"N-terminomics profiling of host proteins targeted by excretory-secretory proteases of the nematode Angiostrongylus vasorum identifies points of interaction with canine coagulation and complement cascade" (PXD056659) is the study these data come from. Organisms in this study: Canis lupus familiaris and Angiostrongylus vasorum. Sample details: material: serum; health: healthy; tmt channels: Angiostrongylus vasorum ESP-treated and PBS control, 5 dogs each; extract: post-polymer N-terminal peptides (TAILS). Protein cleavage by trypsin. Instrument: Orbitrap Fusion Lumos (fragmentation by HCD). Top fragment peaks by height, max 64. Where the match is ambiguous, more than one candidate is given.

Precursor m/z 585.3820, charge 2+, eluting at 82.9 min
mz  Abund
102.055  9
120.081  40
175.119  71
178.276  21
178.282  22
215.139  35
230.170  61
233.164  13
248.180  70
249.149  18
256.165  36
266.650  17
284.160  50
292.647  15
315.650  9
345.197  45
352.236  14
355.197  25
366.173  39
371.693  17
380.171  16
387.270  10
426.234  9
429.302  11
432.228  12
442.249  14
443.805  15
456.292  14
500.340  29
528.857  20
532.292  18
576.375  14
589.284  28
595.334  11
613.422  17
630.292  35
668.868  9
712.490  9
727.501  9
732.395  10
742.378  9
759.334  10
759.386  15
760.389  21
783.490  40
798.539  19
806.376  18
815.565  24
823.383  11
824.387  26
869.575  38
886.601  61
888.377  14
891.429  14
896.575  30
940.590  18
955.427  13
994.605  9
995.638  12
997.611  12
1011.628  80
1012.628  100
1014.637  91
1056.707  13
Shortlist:
  (+42.01)-AGIAAK(+229.16)LVR, 99%
Precursor error: -0.0 ppm
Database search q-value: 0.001
Protein match: Calpain-2 catalytic subunit (CAPN2, A0A8C0SUD0)
Labelled peaks:
mz,ion
175.119,y1
886.601,y6
230.170,intact tag
284.160,b3
783.490,b6
869.575,y6-NH3
256.165,a3
896.575,b7
500.340,int AAK(+229.16)
355.197,b4
815.565,y5
528.857,y8²⁺
798.539,y5-NH3
613.422,int IAAK(+229.16)
443.805,y6²⁺
576.375,p-H2O²⁺
1056.707,y8
995.638,b8
387.270,y3
727.501,y4-NH3
426.234,b5